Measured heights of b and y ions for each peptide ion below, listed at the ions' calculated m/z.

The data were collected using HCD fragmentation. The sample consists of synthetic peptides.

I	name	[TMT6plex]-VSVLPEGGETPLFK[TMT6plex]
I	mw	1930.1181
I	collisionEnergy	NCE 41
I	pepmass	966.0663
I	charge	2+
1303.7096, 2 (y10)
1097.6040, 1 (b9)
1077.6141, 3 (y8)
1020.5927, 1 (y7)
854.5185, 2 (b6)
834.5287, 5 (y5)
733.4810, 29 (y4)
636.4282, 3 (y3)
628.4232, 28 (b4)
523.3442, 23 (y2)
515.3391, 62 (b3)
416.2707, 100 (b2)
376.2757, 40 (y1)
329.2386, 54 (b1)

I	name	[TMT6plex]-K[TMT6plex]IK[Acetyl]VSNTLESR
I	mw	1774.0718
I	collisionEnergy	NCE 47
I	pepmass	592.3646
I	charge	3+
1188.6583, 7 (y10)
1075.5742, 7 (y9)
969.6861, 2 (b4)
905.4687, 9 (y8)
870.6177, 5 (b3)
806.4003, 15 (y7)
800.9874, 1 (b10++)
719.3682, 6 (y6)
700.5121, 5 (b2)
636.4080, 6 (b7++)
605.3253, 8 (y5)
587.4281, 16 (b1)
585.8842, 39 (b6++)
528.8627, 21 (b5++)
504.2776, 8 (y4)
485.3467, 25 (b4++)
435.8125, 75 (b3++)
391.1936, 7 (y3)
350.7597, 18 (b2++)
294.2177, 28 (b1++)
262.1510, 100 (y2)
175.1190, 52 (y1)

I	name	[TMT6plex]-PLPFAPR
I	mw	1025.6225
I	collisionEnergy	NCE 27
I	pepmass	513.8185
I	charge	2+
852.5181, 11 (b6)
755.4653, 100 (b5)
700.4141, 8 (y6)
684.4282, 33 (b4)
587.3300, 76 (y5)
440.3070, 91 (b2)
343.2088, 8 (y3)
272.1717, 20 (y2)
175.1190, 43 (y1)

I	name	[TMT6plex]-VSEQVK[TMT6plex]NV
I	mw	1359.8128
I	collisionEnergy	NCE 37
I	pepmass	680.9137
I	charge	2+
1032.5887, 84 (y7)
945.5566, 23 (y6)
816.5141, 25 (y5)
772.4402, 56 (b5)
688.4555, 38 (y4)
673.3718, 71 (b4)
622.3741, 73 (b7++)
589.3871, 79 (y3)
565.3527, 78 (b6++)
545.3132, 55 (b3)
416.2707, 40 (b2)
329.2386, 100 (b1)

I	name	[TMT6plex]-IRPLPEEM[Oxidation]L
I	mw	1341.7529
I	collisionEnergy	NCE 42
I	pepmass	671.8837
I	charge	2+
1064.6301, 23 (b7)
935.5876, 32 (b6)
709.4922, 50 (b4)
634.2753, 7 (y5)
596.4081, 9 (b3)
532.8187, 94 (b7++)
499.3554, 20 (b2)
468.2974, 100 (b6++)
403.7761, 41 (b5++)
355.2498, 30 (b4++)
343.2543, 21 (b1)
279.1373, 14 (y2)
132.1019, 17 (y1)